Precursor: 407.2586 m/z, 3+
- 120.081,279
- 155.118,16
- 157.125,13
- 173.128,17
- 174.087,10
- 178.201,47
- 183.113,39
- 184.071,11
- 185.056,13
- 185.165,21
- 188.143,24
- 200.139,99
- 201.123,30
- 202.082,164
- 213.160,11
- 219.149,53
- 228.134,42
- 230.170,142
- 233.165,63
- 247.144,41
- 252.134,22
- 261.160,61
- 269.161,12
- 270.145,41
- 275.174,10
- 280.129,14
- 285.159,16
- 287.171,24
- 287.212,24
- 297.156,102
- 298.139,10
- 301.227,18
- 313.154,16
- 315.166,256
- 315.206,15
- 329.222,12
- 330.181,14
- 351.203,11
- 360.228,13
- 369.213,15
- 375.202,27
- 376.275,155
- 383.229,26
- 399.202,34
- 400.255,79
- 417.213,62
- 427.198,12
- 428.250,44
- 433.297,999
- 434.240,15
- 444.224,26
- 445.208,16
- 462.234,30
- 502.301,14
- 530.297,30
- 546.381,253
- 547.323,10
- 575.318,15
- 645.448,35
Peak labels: Imm-F = 120.081, a2 = 173.128, internal-SN-CO = 174.087, b2-H2O = 183.113, internal-SN-H2O = 184.071, internal-VI-CO = 185.165, internal-NI-CO = 200.139, b2 = 201.123, internal-SN = 202.082, internal-VI = 213.160, internal-FV-CO = 219.149, internal-NI = 228.134, tag ion = 230.170, internal-IF-CO = 233.165, internal-FV = 247.144, internal-IF = 261.160, a3 = 287.171, b3-H2O = 297.156, b3-NH3 = 298.139, b3 = 315.166, internal-IFV = 360.228, internal-NIF = 375.202, y1 = 376.275, a4 = 400.255, b4 = 428.250, y2 = 433.297, internal-SNIF = 462.234, y3 = 546.381, a5 = 547.323, b5 = 575.318, y4 = 645.448
Best match: LSNIFVIGK[+229.1629] (99%)
Calculated mass: 1218.7539 Da
Error: +0.1 ppm
Matched intensity: 84%
Bonds covered: 7 of 8
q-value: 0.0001
Measured neutral mass: 1218.754 Da

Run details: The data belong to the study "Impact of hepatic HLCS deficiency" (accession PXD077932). Taxon: Mus musculus. Recorded for this sample: run type: fraction series; material: liver; genotype: Hlcs floxed; time: 24 h fasted; tmt mix: eGFP-injected control and iCre-injected Hlcs liver knockout; fraction: 11. The protease used was trypsin. Precursors were fragmented using HCD; instrument: Orbitrap Fusion Lumos.